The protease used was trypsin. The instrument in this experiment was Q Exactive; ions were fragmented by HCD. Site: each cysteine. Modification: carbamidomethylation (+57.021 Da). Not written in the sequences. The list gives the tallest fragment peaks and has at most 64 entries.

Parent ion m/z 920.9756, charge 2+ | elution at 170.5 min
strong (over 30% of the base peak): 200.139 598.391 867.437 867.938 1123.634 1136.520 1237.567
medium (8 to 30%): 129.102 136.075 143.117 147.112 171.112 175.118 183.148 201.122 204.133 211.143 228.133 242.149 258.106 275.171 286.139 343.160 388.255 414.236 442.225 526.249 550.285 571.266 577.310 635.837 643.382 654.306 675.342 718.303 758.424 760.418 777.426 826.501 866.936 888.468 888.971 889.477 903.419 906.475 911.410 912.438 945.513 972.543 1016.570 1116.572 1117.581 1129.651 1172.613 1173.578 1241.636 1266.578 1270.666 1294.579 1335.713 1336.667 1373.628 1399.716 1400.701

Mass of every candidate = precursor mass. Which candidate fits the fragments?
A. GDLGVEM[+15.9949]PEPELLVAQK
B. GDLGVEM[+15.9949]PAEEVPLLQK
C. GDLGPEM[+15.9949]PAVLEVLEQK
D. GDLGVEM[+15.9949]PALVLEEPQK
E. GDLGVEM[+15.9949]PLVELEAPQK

GDLGVEM[+15.9949]PAEEVPLLQK, choice B. In terms of matched b and y ions, the counts are 11 for A, 14 for B, 4 for C, 11 for D and 11 for E.

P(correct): 90%
Peaks accounted for: 147.112: y1+, 275.171: y2+, 388.255: y3+, 598.391: y5+, 826.501: y7+, 1123.634: y10+, 1270.666: y11+, 635.837: y11++, 1399.716: y12+, 286.139: b3+, 343.160: b4+, 442.225: b5+, 571.266: b6+, 718.303: b7+, 129.102: y1-H2O+, 1335.713: y12-CH4SO+, 654.306: b7-CH4SO+, 414.236: a5+, 888.971: prec-CH4SO++, 526.249: int(PAEEV), 889.477: prec-CH4SO++ isotope